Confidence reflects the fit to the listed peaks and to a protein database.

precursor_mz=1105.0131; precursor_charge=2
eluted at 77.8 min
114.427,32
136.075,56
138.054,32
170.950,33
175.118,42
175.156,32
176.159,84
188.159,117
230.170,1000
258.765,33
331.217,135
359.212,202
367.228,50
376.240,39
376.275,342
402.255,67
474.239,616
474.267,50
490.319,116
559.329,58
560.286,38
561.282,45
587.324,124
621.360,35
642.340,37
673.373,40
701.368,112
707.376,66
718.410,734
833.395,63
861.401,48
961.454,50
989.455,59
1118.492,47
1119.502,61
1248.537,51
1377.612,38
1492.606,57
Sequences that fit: {"[+229.1629]-EDLNC[+57.0215]QEEEDPMNK[+229.1629]": 0.99}
Elemental formula: C84[13C]8H147N21[15N]2O35S2
Theoretical neutral mass: 2208.0080 Da
Precursor error: +1.6 ppm
Explained intensity: 78%
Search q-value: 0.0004
Protein: Eukaryotic translation initiation factor 3 subunit G (EIF3G, O75821)
Observed mass: 2208.012 Da
Ions assigned: whole tag at 230.170, y4 at 718.410, b2 at 474.239, y1 at 376.275, b1 at 359.212, a1 at 331.217, b3 at 587.324, y2 at 490.319, b4 at 701.368, b7 iso1 at 1119.502, b6 at 989.455, a3 at 559.329, a6 at 961.454, b5 at 861.401, b7 at 1118.492, a4 at 673.373, y3 at 621.360

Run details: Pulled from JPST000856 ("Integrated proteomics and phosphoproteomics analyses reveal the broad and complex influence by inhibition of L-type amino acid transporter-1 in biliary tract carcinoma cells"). Material from Homo sapiens was analysed. Digested with trypsin. Mass spectrometer: Q Exactive.